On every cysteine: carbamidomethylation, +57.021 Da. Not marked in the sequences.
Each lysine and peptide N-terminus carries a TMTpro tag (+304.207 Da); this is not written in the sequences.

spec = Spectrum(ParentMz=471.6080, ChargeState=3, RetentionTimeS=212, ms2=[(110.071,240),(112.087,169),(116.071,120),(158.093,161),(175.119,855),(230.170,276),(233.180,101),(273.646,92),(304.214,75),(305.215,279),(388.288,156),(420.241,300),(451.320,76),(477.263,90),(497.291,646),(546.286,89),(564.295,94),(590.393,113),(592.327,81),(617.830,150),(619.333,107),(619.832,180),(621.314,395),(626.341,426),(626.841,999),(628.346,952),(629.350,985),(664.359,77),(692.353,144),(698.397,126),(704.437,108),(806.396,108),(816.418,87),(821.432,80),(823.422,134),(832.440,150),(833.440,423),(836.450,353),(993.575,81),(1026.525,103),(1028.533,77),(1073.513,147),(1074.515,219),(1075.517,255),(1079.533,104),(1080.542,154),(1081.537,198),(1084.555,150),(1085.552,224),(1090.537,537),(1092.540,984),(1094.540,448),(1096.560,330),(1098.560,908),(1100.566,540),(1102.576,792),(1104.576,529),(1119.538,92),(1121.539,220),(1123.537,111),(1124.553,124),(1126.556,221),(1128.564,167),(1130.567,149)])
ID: DGSGANKR (confident, 99%)
Modifications: only the fixed ones; Monoisotopic mass: 1411.8029 Da; Precursor mass error: -0.5 ppm; Matched intensity: 21%; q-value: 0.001; Taxon: Mus musculus; Neutral mass: 1411.802 Da
Peaks accounted for:
175.119 y(1)
497.291 y(7)++
621.314 b(4)
420.241 b(1)
305.215 cleaved tag
112.087 immonium R-NH3
158.093 y(1)-NH3
692.353 b(5)
590.393 y(2)-NH3
704.437 y(3)-NH3
806.396 b(6)
564.295 b(3)
477.263 b(2)
546.286 b(3)-H2O
993.575 y(7)
664.359 a(5)
304.214 y(2)++

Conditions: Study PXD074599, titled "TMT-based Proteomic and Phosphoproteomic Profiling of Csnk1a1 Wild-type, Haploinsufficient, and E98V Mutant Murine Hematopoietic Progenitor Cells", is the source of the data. Organism(s): Mus musculus. SDS lysis, PAC/SP3 Lys-C/trypsin digestion, TMTpro 16-plex labelling and pooling, Ti-IMAC phosphoenrichment, high-pH fractionation (46 proteome or 12 phospho fractions), Evosep One 60 SPD, Orbitrap Exploris 480 positive Top10 DDA with HCD. The sample: material: hematopoietic progenitor cells; extract: total proteome; mixed genotypes: Csnk1a1 wild type, heterozygous floxed, haploinsufficient, E98V mutant; fraction: 28. Peptides were produced with trypsin as the protease. Instrument: Orbitrap Exploris 480; fragmentation: HCD.